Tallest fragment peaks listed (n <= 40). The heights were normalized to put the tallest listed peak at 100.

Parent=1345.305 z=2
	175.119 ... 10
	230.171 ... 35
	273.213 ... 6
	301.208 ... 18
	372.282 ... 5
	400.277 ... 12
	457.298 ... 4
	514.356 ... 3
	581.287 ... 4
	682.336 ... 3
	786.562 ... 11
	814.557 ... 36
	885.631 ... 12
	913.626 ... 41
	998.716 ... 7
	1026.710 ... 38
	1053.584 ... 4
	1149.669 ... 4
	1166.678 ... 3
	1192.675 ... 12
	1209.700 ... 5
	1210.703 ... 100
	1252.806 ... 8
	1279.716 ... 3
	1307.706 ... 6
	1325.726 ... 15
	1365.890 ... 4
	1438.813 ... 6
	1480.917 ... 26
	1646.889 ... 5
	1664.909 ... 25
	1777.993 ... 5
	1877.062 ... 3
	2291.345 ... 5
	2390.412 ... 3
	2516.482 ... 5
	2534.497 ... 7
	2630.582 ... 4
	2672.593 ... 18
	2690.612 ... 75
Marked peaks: 175.119 y1; 581.287 y5; 682.336 y6; 1209.700 y9; 301.208 b1; 400.277 b2; 457.298 b3; 814.557 b4; 913.626 b5; 1026.710 b6; 1252.806 b8; 1365.890 b9; 1480.917 b10; 1192.675 y9-NH3; 1307.706 y10-NH3; 1646.889 y13-NH3; 273.213 a1; 372.282 a2; 786.562 a4; 885.631 a5; 998.716 a6; 514.356 internal VGK[+229.1629]; 230.171 tag ion
Top candidate: [+229.1629]-AVGK[+229.1629]VIPELN[+0.9840]GK[+229.1629]LTGMAFR
Confidence in the match: good
Runners-up: none close
Modifications: a TMT 6/10/11-plex tag on the N-terminus, a TMT 6/10/11-plex tag on K4, deamidation on N10 and a TMT 6/10/11-plex tag on K12
Explained intensity: 52%
Backbone bonds with an ion: 12 of 18
Species: Homo sapiens
Precursor neutral mass: 2688.595 Da
Stretches of unproven order: P7-E8, G11-L13, G15-F18

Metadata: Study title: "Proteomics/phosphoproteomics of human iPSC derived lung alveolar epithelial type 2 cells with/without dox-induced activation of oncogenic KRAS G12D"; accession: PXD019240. Taxonomy: Homo sapiens. Recorded for this sample: strain: iPSC line with NKX2-1 GFP and SFTPC tdTomato reporters; material: iPSC-derived alveolar epithelial type 2 cells; genotype: doxycycline-inducible KRAS G12D in AAVS1; extract: whole proteome; tmt mix: doxycycline vs vehicle. Protease: trypsin. What were the spectra measured on? Q Exactive HF-X. Fragment m/z values are singly charged equivalents where a charge could be assigned, and as recorded otherwise.